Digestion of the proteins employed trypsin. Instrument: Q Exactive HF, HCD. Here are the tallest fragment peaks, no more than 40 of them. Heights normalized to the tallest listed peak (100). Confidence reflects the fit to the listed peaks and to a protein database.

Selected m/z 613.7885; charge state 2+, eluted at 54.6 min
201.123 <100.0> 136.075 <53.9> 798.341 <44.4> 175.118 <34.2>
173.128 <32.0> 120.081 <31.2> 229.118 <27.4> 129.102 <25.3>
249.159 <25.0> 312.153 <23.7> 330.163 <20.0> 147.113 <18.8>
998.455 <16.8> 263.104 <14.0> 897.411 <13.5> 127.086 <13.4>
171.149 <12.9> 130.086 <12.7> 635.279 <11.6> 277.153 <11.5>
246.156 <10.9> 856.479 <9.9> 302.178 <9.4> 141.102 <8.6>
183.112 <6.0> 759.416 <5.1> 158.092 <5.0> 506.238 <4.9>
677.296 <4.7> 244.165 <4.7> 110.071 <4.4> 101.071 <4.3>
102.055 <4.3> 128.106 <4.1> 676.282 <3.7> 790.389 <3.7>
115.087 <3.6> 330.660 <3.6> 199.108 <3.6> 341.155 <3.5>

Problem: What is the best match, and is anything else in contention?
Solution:
#1 DITVYEEMAR: 99%

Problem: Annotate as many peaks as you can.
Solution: 201.123 -> a2; 136.075 -> Y immonium; 798.341 -> y6; 175.118 -> y1; 229.118 -> b2; 312.153 -> b3-H2O; 330.163 -> b3; 998.455 -> y8; 897.411 -> y7; 635.279 -> y5; 246.156 -> y2; 158.092 -> y1-NH3; 506.238 -> y4; 102.055 -> E immonium

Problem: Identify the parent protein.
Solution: Uncharacterized protein (PTTT1_LOCUS31259, A0A8J9SQ49), residues 186 to 195.

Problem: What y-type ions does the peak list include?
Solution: y1, y2, y4, y5, y6, y7 and y8.